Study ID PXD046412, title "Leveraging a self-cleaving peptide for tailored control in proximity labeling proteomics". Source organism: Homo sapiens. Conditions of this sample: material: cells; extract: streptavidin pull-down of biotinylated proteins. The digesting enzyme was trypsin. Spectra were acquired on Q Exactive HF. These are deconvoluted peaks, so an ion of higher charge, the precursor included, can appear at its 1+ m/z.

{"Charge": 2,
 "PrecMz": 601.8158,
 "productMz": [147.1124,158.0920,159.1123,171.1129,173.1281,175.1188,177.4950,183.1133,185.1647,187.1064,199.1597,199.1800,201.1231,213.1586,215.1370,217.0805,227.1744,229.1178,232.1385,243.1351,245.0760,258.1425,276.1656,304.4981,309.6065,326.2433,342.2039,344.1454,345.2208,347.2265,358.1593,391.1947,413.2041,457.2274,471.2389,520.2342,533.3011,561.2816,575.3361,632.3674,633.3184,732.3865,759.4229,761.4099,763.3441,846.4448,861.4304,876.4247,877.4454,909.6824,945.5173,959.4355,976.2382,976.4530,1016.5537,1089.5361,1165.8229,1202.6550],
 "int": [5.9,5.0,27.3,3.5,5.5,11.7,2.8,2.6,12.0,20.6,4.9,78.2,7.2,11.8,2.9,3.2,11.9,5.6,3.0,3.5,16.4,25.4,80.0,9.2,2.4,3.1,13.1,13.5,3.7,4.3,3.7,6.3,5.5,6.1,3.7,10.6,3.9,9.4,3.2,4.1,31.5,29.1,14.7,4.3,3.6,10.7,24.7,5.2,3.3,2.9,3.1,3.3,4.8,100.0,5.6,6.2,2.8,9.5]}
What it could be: {"LIDEVIEDTR": "confident"}
Calculated monoisotopic mass: 1201.6190 Da
Precursor error: -1.6 ppm
Intensity explained: 69%
Backbone bonds with an ion: 9 of 9
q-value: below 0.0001
Taxon: Homo sapiens
Residues whose order the peaks leave open: none
Annotated peaks: 976.4530 y8, 276.1656 y2, 199.1800 a2, 633.3184 y5, 732.3865 y6, 861.4304 y7, 245.0760 internal-DE, 344.1454 internal-DEV, 342.2039 b3, 185.1647 internal-VI-CO, 227.1744 b2, 213.1586 internal-VI, 175.1188 y1, 520.2342 y4, 201.1231 internal-ID-CO, 391.1947 y3, 1089.5361 y9, 457.2274 internal-IDEV, 229.1178 internal-ID, 158.0920 y1-NH3, 358.1593 internal-IDE, 471.2389 b4, 243.1351 internal-IE, 959.4355 y8-NH3, 217.0805 internal-DT, 215.1370 internal-IE-CO